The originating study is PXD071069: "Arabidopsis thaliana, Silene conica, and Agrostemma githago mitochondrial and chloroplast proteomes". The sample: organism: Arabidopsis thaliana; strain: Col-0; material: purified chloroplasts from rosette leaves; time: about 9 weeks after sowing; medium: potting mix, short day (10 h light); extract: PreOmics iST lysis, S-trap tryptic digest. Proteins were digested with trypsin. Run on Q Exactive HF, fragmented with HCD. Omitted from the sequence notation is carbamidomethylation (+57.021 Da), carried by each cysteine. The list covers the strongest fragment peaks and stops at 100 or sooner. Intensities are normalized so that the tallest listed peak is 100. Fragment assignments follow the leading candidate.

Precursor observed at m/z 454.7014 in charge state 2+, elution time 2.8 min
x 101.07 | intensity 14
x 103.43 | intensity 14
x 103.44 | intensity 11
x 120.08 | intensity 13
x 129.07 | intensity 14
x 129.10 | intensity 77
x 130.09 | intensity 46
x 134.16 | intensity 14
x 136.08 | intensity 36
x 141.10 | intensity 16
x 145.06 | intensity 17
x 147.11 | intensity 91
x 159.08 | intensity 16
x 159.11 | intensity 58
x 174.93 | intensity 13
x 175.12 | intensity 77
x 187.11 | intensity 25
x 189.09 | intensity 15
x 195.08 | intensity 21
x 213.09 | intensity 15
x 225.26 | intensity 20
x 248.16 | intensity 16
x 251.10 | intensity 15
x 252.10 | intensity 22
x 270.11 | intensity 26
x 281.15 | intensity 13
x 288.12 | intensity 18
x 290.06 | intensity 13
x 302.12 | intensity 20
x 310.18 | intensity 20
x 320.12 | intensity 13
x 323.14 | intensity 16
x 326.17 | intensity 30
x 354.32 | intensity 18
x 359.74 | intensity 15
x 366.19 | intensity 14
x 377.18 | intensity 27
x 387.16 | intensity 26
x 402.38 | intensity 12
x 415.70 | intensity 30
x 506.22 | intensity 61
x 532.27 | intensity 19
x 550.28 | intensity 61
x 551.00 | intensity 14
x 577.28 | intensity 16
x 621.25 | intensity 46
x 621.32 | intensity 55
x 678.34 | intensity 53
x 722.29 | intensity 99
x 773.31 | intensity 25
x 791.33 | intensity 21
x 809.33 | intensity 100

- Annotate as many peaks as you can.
  159.11: a2; 175.12: y1; 187.11: b2; 302.12: y5-H2O²⁺; 377.18: y3; 506.22: y4; 621.25: y5; 722.29: y6; 809.33: y7

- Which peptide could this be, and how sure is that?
  VSTDESDR
Posterior probability: 0.99